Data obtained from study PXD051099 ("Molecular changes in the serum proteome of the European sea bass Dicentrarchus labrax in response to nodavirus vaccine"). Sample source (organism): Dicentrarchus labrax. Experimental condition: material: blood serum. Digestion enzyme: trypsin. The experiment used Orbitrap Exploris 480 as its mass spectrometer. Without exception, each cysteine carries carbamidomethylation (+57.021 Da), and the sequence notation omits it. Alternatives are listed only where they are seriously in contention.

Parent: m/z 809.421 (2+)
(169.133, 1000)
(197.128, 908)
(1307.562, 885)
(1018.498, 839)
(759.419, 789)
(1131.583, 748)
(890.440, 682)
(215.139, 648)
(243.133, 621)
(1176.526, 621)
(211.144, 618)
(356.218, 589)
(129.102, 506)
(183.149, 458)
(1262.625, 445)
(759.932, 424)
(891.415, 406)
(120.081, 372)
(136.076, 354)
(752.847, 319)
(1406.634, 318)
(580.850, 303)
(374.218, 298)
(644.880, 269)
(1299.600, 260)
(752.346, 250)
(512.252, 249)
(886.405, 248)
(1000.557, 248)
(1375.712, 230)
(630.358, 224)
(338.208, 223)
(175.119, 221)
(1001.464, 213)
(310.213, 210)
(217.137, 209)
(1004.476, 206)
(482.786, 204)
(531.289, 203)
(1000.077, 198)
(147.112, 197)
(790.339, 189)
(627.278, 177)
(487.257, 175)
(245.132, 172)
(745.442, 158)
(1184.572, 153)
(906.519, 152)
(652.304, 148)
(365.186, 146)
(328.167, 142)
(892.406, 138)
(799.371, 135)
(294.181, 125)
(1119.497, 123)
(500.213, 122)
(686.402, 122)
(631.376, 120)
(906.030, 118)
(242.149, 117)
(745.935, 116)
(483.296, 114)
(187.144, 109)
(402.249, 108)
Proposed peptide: EILMLQMEVENLR
Estimated confidence: confident, 99%
Modifications: none; Chemical formula: C69H120N18O22S2; Theoretical neutral mass: 1616.8266 Da; Bonds covered: 9 of 12; From protein: B30.2/SPRY domain-containing protein (si:ch211-14a17.10, A0A8P4GA14); Residues: 326-338
Fragment matches:
(169.133, 1000) "unassigned"
(197.128, 908) "unassigned"
(1307.562, 885) "unassigned"
(1018.498, 839) "y8"
(759.419, 789) "unassigned"
(1131.583, 748) "y9"
(890.440, 682) "y7"
(215.139, 648) "a2"
(243.133, 621) "b2"
(1176.526, 621) "unassigned"
(211.144, 618) "unassigned"
(356.218, 589) "b3"
(129.102, 506) "unassigned"
(183.149, 458) "unassigned"
(1262.625, 445) "y10"
(759.932, 424) "unassigned"
(891.415, 406) "unassigned"
(120.081, 372) "unassigned"
(136.076, 354) "unassigned"
(752.847, 319) "unassigned"
(1406.634, 318) "unassigned"
(580.850, 303) "unassigned"
(374.218, 298) "unassigned"
(644.880, 269) "unassigned"
(1299.600, 260) "unassigned"
(752.346, 250) "unassigned"
(512.252, 249) "unassigned"
(886.405, 248) "unassigned"
(1000.557, 248) "unassigned"
(1375.712, 230) "y11"
(630.358, 224) "y5"
(338.208, 223) "b3-H2O"
(175.119, 221) "y1"
(1001.464, 213) "y8-NH3"
(310.213, 210) "unassigned"
(217.137, 209) "unassigned"
(1004.476, 206) "unassigned"
(482.786, 204) "unassigned"
(531.289, 203) "y4"
(1000.077, 198) "unassigned"
(147.112, 197) "unassigned"
(790.339, 189) "unassigned"
(627.278, 177) "unassigned"
(487.257, 175) "b4"
(245.132, 172) "unassigned"
(745.442, 158) "unassigned"
(1184.572, 153) "unassigned"
(906.519, 152) "unassigned"
(652.304, 148) "unassigned"
(365.186, 146) "unassigned"
(328.167, 142) "unassigned"
(892.406, 138) "unassigned"
(799.371, 135) "unassigned"
(294.181, 125) "unassigned"
(1119.497, 123) "unassigned"
(500.213, 122) "unassigned"
(686.402, 122) "unassigned"
(631.376, 120) "unassigned"
(906.030, 118) "unassigned"
(242.149, 117) "unassigned"
(745.935, 116) "unassigned"
(483.296, 114) "unassigned"
(187.144, 109) "unassigned"
(402.249, 108) "y3"
Looks chimeric with: IPVMGDLTYDFSMK, charge 2, m/z 808.89; its peaks: y1 147.112, b2 211.144, b3 310.213, y3 365.186, y4 512.252, y5 627.278, y8 1004.476, y9 1119.497, y10 1176.526, y11 1307.562, y12 1406.634